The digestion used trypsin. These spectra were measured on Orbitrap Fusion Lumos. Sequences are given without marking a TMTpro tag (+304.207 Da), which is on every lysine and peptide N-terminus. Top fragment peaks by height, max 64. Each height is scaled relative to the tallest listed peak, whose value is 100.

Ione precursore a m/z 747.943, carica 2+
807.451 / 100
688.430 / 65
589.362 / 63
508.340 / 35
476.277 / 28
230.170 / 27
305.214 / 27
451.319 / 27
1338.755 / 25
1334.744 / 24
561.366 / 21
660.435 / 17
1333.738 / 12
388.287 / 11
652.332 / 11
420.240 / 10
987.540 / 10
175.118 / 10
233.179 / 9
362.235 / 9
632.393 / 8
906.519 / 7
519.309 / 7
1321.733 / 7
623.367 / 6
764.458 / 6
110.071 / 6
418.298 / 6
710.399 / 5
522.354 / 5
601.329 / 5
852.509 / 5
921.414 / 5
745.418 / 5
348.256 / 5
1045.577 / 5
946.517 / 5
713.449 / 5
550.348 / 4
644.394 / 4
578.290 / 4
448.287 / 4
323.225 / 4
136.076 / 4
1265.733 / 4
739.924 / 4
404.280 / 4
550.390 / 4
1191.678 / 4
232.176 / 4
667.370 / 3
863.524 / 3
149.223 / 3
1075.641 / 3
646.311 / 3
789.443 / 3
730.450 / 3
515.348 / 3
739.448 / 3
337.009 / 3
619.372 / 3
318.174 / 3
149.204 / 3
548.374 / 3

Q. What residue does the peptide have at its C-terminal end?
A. Lysine (K).

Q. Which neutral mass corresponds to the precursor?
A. 1493.871 Da, obtained as 2 × (m/z − 1.00728).

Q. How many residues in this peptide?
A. Length: 9 residues.

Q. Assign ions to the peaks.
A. 451.319 y1; 508.340 y2; 623.367 y3; 710.399 y4; 807.451 y5; 906.519 y6; 362.235 b1; 476.277 b2; 589.362 b3; 688.430 b4; 987.540 b7; 789.443 y5-H2O; 448.287 a2; 561.366 a3; 660.435 a4; 305.214 intact tag

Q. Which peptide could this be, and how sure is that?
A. GNLVPSDGK
Estimated confidence: 99%

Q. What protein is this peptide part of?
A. Titin (Ttn, A2ASS6), residues 4286 to 4294.

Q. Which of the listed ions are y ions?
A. y1, y2, y3, y4, y5 and y6.

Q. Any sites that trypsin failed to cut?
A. Count: 0.